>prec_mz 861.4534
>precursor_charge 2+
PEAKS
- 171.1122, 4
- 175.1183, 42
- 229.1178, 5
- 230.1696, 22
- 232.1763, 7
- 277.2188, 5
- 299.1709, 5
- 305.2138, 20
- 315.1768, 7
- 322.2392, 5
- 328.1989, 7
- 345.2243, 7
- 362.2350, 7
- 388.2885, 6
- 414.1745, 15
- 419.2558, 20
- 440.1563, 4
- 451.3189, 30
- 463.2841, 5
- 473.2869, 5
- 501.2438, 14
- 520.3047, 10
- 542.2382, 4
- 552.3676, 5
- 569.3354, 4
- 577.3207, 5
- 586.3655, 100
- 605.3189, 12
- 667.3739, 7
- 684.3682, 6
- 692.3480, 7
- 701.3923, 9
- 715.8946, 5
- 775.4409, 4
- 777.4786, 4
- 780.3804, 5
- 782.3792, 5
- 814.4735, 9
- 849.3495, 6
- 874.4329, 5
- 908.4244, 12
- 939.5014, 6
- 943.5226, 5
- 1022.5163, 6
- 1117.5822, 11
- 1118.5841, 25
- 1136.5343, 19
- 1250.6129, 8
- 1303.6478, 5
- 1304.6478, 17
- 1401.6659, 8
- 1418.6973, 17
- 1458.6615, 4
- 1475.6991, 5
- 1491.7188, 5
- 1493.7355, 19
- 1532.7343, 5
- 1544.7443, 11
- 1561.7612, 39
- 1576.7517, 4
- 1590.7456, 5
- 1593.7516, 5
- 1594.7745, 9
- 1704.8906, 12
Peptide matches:
- [+304.2071]-NGESSELDLQGIR, probability 99%
Mods: a TMTpro tag on the N-terminus; Elemental formula: C65[13C]7H121N19[15N]2O27; Calculated mass: 1720.8916 Da; Precursor mass error: +0.4 ppm; Cleavages seen: 9 of 12; Organism: Mus musculus; Neutral mass: 1720.892 Da
Assignments: y5 (586.37), y1 (175.12), b1 (419.26), tag ion (305.21), b8 (1136.53), b6 (908.42), b3 (605.32), y10 (1117.58), y6 (701.39), y7 (814.47), y3 (345.22), b4 (692.35), y3-NH3 (328.20), y6-NH3 (684.37), y8 (943.52), a3 (577.32), int LQG (299.17), y12 (1303.65), y5-NH3 (569.34)

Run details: In terms of species, the sample is from Mus musculus. Peptides were generated by digestion with trypsin. Measured on Orbitrap Fusion Lumos.